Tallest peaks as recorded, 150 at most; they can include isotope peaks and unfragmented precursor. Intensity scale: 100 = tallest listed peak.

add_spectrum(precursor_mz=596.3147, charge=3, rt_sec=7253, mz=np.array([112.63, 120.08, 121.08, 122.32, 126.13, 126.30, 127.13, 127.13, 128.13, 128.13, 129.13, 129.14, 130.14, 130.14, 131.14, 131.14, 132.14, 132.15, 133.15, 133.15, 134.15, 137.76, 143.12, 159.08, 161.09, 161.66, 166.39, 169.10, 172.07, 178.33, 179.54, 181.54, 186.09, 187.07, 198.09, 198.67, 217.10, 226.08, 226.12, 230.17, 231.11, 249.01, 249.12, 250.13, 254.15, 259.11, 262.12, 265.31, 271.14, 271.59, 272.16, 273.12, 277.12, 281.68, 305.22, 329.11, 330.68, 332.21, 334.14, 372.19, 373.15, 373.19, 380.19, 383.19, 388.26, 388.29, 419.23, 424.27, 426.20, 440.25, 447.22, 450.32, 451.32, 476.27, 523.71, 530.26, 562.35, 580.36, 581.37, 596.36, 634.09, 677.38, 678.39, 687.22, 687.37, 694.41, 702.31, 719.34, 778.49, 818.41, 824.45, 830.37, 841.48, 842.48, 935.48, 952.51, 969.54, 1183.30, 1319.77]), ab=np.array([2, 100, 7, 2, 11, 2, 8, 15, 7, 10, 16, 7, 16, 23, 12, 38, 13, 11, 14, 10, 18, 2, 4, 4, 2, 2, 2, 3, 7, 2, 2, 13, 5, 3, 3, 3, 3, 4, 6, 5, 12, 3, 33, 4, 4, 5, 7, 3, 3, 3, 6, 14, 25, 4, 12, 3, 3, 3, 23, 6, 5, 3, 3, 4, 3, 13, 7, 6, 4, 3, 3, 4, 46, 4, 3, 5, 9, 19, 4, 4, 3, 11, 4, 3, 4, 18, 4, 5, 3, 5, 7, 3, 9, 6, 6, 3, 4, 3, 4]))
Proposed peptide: FEGLTGNVQFNEK[TMTpro]
Confidence: 0.99
Elemental formula: C74[13C]7H124N18[15N]2O25
Precursor error: +0.0 ppm
Matched intensity: 79%
Backbone bonds with an ion: 9 of 12
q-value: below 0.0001
Residues the ladder does not order: F1-E2, T5-N7
Annotated peaks:
imm(F)	120.08
imm(F) isotope	121.08
reporter ion	126.13
reporter ion	127.13
reporter ion	127.13
reporter ion	128.13
reporter ion	128.13
reporter ion	129.13
reporter ion	129.14
reporter ion	130.14
reporter ion	130.14
reporter ion	131.14
reporter ion	131.14
reporter ion	132.14
reporter ion	132.15
reporter ion	133.15
reporter ion	133.15
reporter ion	134.15
int TG	159.08
int GN	172.07
int EG	187.07
a2	249.12
a2 isotope	250.13
int GLT-H2O	254.15
b2-H2O	259.11
int FN	262.12
int GNV	271.14
int GLT	272.16
int TGN	273.12
b2	277.12
y2-H2O++	281.68
whole tag	305.22
b3	334.14
int TGNV	372.19
a4	419.23
b4	447.22
y1	451.32
y5-H2O++	476.27
b5-H2O	530.26
y2-H2O	562.35
y2	580.36
y2 isotope	581.37
y3-NH3	677.38
y3-NH3 isotope	678.39
y3	694.41
b7-NH3	702.31
b7	719.34
b8	818.41
y4-NH3	824.45
y4	841.48
y4 isotope	842.48
y5-NH3	952.51
y5	969.54

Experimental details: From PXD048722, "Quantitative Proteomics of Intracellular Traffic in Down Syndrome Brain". The sample originates from Mus musculus. Sample conditions: strain: Ts65Dn x B6C3F1 offspring; material: cerebral cortex synaptic fraction; extract: Triton-insoluble synaptic fraction. The peptides come from proteins digested with trypsin. Spectra from Orbitrap Fusion.